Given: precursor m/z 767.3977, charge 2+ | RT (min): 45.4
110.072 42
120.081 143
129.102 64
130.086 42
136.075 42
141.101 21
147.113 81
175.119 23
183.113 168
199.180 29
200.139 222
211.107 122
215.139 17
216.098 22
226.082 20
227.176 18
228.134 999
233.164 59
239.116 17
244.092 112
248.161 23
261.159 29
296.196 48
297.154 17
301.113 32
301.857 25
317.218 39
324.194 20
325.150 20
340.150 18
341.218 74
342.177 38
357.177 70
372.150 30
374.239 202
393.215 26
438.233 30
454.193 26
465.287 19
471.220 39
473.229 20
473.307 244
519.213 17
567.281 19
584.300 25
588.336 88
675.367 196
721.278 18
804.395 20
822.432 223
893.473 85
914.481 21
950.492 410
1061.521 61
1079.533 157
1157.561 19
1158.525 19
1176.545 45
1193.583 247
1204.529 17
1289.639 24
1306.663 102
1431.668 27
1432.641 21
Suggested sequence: ININEGAFSDVGGLK
P(correct): 90%
Alternatives: INLNEGAFSDVGGLK (10%)
These differ only by I and L, which have the same mass.
PTMs: none
Elemental formula: C67H108N18O23
Measured neutral mass: 1532.781 Da
Fragment ions, assuming the first: 147.113 -> y(1) | 317.218 -> y(3) | 374.239 -> y(4) | 473.307 -> y(5) | 588.336 -> y(6) | 675.367 -> y(7) | 822.432 -> y(8) | 893.473 -> y(9) | 950.492 -> y(10) | 1079.533 -> y(11) | 1193.583 -> y(12) | 1306.663 -> y(13) | 228.134 -> b(2) | 341.218 -> b(3) | 584.300 -> b(5) | 129.102 -> y(1)-18 | 130.086 -> y(1)-17 | 1061.521 -> y(11)-18 | 1176.545 -> y(12)-17 | 1289.639 -> y(13)-17 | 211.107 -> b(2)-17 | 324.194 -> b(3)-17 | 438.233 -> b(4)-17 | 567.281 -> b(5)-17 | 200.139 -> a(2) | 216.098 -> int(NE-28) | 226.082 -> int(NE-18) | 244.092 -> int(NE) | 301.113 -> int(NEG) | 342.177 -> int(NIN) | 357.177 -> int(INE) | 372.150 -> int(NEGA) | 471.220 -> int(NINE) | 120.081 -> imm(F)

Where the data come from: Digestion enzyme: trypsin. The fragmentation method was HCD, and the measurements were made on Q Exactive.